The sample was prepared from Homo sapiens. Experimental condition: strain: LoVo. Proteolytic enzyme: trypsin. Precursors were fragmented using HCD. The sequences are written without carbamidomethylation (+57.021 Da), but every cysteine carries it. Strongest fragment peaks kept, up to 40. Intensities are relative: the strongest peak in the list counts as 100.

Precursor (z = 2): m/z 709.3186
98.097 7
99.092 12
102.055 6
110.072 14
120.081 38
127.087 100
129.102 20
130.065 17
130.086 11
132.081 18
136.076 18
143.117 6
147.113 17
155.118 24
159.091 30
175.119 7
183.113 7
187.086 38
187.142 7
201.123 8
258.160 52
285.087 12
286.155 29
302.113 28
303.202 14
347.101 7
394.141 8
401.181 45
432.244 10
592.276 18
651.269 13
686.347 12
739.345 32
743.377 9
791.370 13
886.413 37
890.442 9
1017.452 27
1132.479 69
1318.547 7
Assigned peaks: immonium E (102.06), immonium F (120.08), y1-H2O (129.10), y1-NH3 (130.09), y1 (147.11), immonium W (159.09), a2 (258.16), b2 (286.16), internal WD (302.11), y3 (303.20), internal CEG (347.10), internal DMF (394.14), b3 (401.18), y4 (432.24), y5 (592.28), y10-NH3²⁺ (651.27), y6 (739.35), y7 (886.41), y8 (1017.45), y9 (1132.48), y10 (1318.55)
ID: VWDMFFCEGVK
Confidence: confident, 99%
PTMs: only the fixed ones
Calculated monoisotopic mass: 1416.6206 Da
Backbone bonds with an ion: 9 of 10
Neutral mass: 1416.623 Da
Residues the ladder does not order: G9-V10